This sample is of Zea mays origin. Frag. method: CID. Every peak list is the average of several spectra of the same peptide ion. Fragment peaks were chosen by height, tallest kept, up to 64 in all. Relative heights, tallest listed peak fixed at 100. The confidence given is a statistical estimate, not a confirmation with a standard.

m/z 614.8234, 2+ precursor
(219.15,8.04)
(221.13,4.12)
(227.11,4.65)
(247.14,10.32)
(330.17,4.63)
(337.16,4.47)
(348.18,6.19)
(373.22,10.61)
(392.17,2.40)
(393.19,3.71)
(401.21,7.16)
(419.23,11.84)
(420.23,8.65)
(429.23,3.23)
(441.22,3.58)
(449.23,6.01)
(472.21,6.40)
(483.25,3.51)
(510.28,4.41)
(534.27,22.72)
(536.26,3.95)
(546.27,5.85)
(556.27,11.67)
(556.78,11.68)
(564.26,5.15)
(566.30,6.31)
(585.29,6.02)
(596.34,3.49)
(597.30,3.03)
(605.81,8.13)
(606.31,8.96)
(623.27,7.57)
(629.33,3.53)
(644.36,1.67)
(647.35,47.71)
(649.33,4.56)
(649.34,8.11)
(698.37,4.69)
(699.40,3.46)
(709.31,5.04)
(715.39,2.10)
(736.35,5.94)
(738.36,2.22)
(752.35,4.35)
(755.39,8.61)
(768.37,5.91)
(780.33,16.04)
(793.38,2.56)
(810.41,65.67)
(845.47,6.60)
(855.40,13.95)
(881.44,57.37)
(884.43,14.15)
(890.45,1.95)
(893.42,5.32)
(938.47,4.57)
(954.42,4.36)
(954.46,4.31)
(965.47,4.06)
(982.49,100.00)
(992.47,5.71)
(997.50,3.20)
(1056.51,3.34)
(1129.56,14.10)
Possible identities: {"VFTAYLDLMR": "very strong"}
Modifications: none | Theoretical neutral mass: 1227.6322 Da | Bond coverage: 7 of 9 | Residues whose order the peaks leave open: L8-R10
Annotation:
a2+	219.15
b2+	247.14
b3-H2O+	330.17
b3+	348.18
internal-YLD	392.17
b4-H2O+	401.21
b4+	419.23
y7++	441.22
internal-TAYL	449.23
y8-NH3++	483.25
y4+	534.27
y9-H2O++	556.27
y9-NH3++	556.78
b5-H2O+	564.26
prec-H2O++	605.81
prec-NH3++	606.31
y5-H2O+	629.33
y5+	647.35
y6-NH3+	793.38
b7+	810.41
y7+	881.44
y8-NH3+	965.47
y8+	982.49
y9+	1129.56